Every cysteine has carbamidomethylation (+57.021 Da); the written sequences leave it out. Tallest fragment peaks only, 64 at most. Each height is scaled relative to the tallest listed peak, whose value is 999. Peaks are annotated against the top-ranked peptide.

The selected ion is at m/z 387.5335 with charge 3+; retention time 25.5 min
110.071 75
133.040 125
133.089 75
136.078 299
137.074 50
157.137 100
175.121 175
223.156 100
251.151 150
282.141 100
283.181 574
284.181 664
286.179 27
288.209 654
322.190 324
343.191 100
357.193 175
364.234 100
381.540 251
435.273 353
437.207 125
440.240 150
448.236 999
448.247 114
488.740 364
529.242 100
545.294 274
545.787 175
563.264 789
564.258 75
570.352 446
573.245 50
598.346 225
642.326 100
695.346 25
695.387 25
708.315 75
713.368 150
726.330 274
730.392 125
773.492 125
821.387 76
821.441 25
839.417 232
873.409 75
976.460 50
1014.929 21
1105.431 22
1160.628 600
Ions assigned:
175.121	y1 +R
288.209	y2 +L
448.236	y3 +C
563.264	y4 +D
282.141	y4^2
726.330	y5 +Y
839.417	y6 +L
976.460	y7 +H
488.740	y7^2
545.294	y8^2 +L
322.190	b3 +ALH
435.273	b4 +L
598.346	b5 +Y
713.368	b6 +D
357.193	b6^2
873.409	b7 +C
437.207	b7^2
708.315	y5-H2O
695.346	b6-H2O
157.137	a2
381.540	precursor-H2O^3
223.156	LH-CO internal
251.151	LH internal
364.234	LHL internal
529.242	HLYD internal
110.071	imm. H
136.078	imm. Y
Likeliest peptide: ALHLYDCLR (confident, 99%)
Modifications: only the fixed ones; Formula: C51H81N15O14S; Theoretical neutral mass: 1159.5808 Da; Bond coverage: 8 of 8; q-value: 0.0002; Protein's organism: Cicer arietinum

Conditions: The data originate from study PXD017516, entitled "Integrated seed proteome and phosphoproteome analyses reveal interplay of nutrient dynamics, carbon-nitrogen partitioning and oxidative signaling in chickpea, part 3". Sample: Cicer arietinum. Phenol extraction with methanolic ammonium acetate precipitation, TFE-based in-solution trypsin digestion, TiO2 phosphopeptide enrichment; LC-MS/MS on TripleTOF 6600. Sample details: material: seed; extract: TiO2 phosphopeptide enrichment. The digesting enzyme was trypsin. Instrument of acquisition: TripleTOF 6600.